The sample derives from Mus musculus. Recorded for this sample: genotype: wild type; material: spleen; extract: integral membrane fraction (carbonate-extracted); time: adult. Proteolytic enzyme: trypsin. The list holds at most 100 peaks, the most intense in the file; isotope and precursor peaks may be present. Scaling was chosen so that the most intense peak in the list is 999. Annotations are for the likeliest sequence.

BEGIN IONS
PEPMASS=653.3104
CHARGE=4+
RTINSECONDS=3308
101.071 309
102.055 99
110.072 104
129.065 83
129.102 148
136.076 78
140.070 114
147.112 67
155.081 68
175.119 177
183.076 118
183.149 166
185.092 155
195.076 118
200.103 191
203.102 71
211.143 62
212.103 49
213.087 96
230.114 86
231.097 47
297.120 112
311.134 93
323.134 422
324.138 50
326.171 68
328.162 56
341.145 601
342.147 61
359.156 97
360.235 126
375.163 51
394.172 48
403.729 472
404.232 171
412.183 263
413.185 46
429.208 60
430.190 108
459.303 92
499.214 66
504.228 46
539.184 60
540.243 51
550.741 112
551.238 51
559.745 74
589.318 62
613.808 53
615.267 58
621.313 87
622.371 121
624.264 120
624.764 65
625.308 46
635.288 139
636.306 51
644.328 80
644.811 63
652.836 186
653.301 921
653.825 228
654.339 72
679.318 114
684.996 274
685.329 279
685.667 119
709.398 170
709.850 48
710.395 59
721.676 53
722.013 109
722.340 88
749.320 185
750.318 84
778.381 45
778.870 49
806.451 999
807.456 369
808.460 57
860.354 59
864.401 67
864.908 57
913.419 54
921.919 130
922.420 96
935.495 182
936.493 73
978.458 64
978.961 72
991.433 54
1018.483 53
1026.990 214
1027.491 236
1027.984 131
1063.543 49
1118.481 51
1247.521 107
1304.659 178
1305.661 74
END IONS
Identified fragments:
ion	m/z
y1	175.12
y3	360.24
y4	459.30
y5	622.37
y6	709.40
y7	806.45
y7^2	403.73
y8	935.50
y9	1063.54
y12	1304.66
y13^2	709.85
y14^2	778.38
y16^2	864.40
y17^2	921.92
y18^2	978.46
y19^2	1026.99
y19^3	685.00
b2	231.10
b3	359.16
b4	430.19
y12-NH3^2	644.33
y17-NH3^2	913.42
y19-NH3^2	1018.48
b2-H2O	213.09
b3-H2O	341.15
b4-H2O	412.18
b5-H2O	540.24
a1	102.06
a2	203.10
int PG	155.08
int PL-CO	183.15
int PS	185.09
int QA	200.10
int PL	211.14
int NP	212.10
int TQ	230.11
int PLD	326.17
int QAQ	328.16
int TQAQ	429.21
int PGSQE	499.21
imm. Q	101.07
imm. H	110.07
imm. Y	136.08
b3-H2O isotope	342.15
y7^2 isotope	404.23
b4-H2O isotope	413.19
y19^3 isotope	685.33
y19^3 2nd isotope	685.67
y6 isotope	710.40
y7 isotope	807.46
y7 2nd isotope	808.46
y16^2 isotope	864.91
y17^2 isotope	922.42
y8 isotope	936.49
y18^2 isotope	978.96
y19^2 isotope	1027.49
y19^2 2nd isotope	1027.98
y12 isotope	1305.66
Likeliest peptide: ETQAQPLDGDHNPGSQEPSYVGKR
Estimated confidence: 99%
Elemental formula: C109H168N34O41
Calculated monoisotopic mass: 2609.2106 Da
Error: +0.7 ppm
Bonds covered: 18 of 23
Protein match: Peroxisomal membrane protein PEX16 (Pex16, Q91XC9)
Protein positions: 147-170
Neutral mass: 2609.212 Da
Order not fixed by the main ion series: E1-T2, G9-D10, P13-S15, G22-K23